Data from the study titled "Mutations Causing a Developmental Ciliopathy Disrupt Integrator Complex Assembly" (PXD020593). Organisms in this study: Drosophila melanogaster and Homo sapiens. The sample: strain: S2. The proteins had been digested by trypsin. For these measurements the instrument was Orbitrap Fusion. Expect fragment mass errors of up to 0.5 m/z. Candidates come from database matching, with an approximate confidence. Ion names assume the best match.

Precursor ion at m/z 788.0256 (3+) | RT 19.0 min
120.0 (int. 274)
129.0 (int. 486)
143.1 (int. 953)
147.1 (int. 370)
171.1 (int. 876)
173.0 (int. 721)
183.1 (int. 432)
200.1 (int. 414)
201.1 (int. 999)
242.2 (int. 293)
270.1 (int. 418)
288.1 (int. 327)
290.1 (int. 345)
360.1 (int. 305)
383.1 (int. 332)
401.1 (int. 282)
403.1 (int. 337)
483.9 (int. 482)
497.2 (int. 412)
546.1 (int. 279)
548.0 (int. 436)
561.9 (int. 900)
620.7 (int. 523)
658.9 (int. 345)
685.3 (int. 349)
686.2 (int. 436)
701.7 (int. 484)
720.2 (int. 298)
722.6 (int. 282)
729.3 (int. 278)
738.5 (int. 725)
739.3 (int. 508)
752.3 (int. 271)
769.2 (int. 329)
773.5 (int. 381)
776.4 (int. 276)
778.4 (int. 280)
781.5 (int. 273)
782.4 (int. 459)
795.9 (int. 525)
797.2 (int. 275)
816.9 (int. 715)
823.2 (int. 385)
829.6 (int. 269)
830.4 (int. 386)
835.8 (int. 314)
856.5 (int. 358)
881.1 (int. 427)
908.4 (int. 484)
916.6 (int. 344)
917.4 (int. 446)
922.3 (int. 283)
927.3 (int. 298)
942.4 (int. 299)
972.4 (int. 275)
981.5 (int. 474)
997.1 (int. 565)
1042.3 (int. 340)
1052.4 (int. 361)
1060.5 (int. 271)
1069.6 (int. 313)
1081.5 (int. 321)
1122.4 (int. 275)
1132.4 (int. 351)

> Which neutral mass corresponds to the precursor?
2361.055 Da. Working: subtract the proton mass 1.00728 from the m/z, then multiply by 3.

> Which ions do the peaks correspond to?
483.9 y4
685.3 y6
927.3 y8
1042.3 y9
722.6 y13²⁺
773.5 y14²⁺
881.1 y16²⁺
916.6 y17²⁺
981.5 y18²⁺
1081.5 y20²⁺
288.1 b3
401.1 b4
546.1 b11²⁺
797.2 y7-NH3
972.4 y18-H2O²⁺
816.9 y15²⁺ or b8

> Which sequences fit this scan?
AESLEAESTTATEDLENSHATR
Estimated confidence: almost certain, 99%
Close rivals: nothing close

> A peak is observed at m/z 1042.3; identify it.
Peak at m/z 1042.3, assigned y9: the last 9 residues (DLENSHATR), charge 1+.

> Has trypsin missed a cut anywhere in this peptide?
Count: 0.